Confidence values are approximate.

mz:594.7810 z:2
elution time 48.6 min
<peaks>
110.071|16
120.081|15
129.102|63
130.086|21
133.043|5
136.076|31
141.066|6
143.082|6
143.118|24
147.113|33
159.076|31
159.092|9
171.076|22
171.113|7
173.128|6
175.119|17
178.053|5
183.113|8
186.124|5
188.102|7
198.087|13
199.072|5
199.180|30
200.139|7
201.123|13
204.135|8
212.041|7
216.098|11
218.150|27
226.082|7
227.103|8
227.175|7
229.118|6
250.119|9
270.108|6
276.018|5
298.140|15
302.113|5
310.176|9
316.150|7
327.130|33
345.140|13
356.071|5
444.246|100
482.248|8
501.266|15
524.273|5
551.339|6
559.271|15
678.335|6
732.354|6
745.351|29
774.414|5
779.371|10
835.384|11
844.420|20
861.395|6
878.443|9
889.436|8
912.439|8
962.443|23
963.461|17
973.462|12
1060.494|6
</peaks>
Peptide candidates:
1. [+57.0215]-ASEVWDPEAK - 0.90
Elemental formula: C52H77N13O19; Intensity explained: 49%; Bonds covered: 8 of 9; Measured neutral mass: 1187.547 Da; Stretches of unproven order: P7-E8
Marked peaks: 147.113: y1; 218.150: y2; 444.246: y4; 559.271: y5; 745.351: y6; 844.420: y7; 973.462: y8; 1060.494: y9; 216.098: b2; 345.140: b3; 129.102: y1-H2O; 130.086: y1-NH3; 200.139: y2-H2O; 201.123: y2-NH3; 198.087: b2-H2O; 327.130: b3-H2O; 188.102: a2; 298.140: internal-PEA; 316.150: internal-SEV; 159.092: imm W

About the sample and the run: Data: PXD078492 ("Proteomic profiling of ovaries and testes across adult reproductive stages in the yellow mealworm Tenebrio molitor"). The origin of the sample is Tenebrio molitor. Experimental condition: material: ovary; time: 1 days post-eclosion. Proteolytic enzyme: trypsin. MS2 spectra: HCD, acquired on Q Exactive HF.